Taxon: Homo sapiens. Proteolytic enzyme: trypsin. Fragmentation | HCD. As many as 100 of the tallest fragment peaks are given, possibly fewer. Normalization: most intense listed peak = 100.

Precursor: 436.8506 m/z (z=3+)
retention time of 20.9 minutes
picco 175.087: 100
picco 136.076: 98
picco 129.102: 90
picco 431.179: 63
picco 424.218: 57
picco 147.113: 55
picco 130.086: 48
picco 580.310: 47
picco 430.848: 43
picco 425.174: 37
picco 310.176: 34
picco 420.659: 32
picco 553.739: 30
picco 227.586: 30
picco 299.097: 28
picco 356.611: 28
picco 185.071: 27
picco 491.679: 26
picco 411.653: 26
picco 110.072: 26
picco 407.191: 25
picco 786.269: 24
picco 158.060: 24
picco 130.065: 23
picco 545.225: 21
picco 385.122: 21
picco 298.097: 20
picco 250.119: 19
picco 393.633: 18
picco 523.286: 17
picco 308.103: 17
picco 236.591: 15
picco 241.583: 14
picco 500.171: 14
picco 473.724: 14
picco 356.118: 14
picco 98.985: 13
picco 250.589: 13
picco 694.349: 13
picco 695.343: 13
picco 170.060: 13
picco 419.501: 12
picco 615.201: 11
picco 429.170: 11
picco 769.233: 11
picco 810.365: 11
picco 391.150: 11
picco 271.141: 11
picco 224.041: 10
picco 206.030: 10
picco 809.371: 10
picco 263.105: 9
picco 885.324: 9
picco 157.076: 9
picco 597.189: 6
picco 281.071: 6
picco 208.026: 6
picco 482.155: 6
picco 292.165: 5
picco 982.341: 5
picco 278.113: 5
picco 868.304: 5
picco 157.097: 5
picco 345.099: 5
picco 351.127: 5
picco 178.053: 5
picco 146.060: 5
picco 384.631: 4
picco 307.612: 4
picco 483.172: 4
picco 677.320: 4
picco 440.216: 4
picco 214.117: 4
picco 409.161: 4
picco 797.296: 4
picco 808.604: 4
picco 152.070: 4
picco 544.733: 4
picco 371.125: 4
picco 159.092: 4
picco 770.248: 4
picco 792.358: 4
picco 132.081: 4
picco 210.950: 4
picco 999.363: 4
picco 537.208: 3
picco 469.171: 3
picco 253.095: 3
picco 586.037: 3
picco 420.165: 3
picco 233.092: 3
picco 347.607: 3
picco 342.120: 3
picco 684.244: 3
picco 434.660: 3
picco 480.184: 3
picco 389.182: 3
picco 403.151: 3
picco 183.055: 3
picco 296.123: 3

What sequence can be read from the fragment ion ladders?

The neutral mass calculated from the precursor m/z 436.8506 and charge 3+ is 1307.530 Da.

y ladder, starting at 19.018 for water plus a proton, read from the C-terminus:
y1 147.113: +128.095 = K
y2 310.176: +163.063 = Y
y3 424.218: +114.042 = N
y4 523.286: +99.068 = V
y5 580.310: +57.024 = G
y6 694.349: +114.039 = N
y7 809.371: +115.022 = D
How far from the last y ion to MH+? 499.17 = a gap, not read here

b series from the N-terminal end, starting value H+ (1.007):
b(n) 500.171: +499.164 = a gap, not read here
b(n) 615.201: +115.030 = D
b(n) 786.269: +171.068 = a gap that fits G + N (order open)
b(n) 885.324: +99.055 = V
b(n) 999.363: +114.039 = N
Last b ion to whole peptide (MH+, less water): 291.16 = a gap that fits K + Y (order open)

The steps fix [499.164]DNGVNYK, where a mass stands for residues that they leave open.

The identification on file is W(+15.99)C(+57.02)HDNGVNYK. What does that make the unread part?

The gap of 499.164 is W(+15.99)C(+57.02)H, calculated 499.164.
Total: 1307.535 Da calculated, 1307.530 Da from the precursor.

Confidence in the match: 90%
Annotation: 110.07 -> immonium H, 129.10 -> y(1)-H2O, 130.09 -> y(1)-NH3, 136.08 -> immonium Y, 147.11 -> y(1), 157.10 -> internal-GV, 159.09 -> immonium W, 175.09 -> a(1), 214.12 -> internal-VN, 241.58 -> b(3)-H2O 2+, 250.12 -> internal-NY-CO, 250.59 -> b(3) 2+, 253.10 -> internal-HD, 271.14 -> internal-NGV, 278.11 -> internal-NY, 292.17 -> y(2)-H2O, 298.10 -> internal-C(+57.02)H, 299.10 -> b(4)-H2O 2+, 308.10 -> b(4) 2+, 310.18 -> y(2), 345.10 -> b(2)-H2O, 356.12 -> b(5)-H2O 2+, 356.61 -> b(5)-NH3 2+, 384.63 -> b(6)-H2O 2+, 385.12 -> b(6)-NH3 2+, 393.63 -> b(6) 2+, 407.19 -> y(3)-NH3, 424.22 -> y(3), 430.85 -> p-H2O 3+, 431.18 -> p-NH3 3+, 434.66 -> b(7)-NH3 2+, 473.72 -> y(8) 2+, 482.16 -> b(3)-H2O, 491.68 -> b(8)-NH3 2+, 500.17 -> b(3), 523.29 -> y(4), 544.73 -> y(9)-H2O 2+, 545.23 -> y(9)-NH3 2+, 553.74 -> y(9) 2+, 580.31 -> y(5), 597.19 -> b(4)-H2O, 615.20 -> b(4), 677.32 -> y(6)-NH3, 694.35 -> y(6), 769.23 -> b(6)-NH3, 786.27 -> b(6), 792.36 -> y(7)-NH3, 809.37 -> y(7), 868.30 -> b(7)-NH3, 885.32 -> b(7), 982.34 -> b(8)-NH3, 999.36 -> b(8)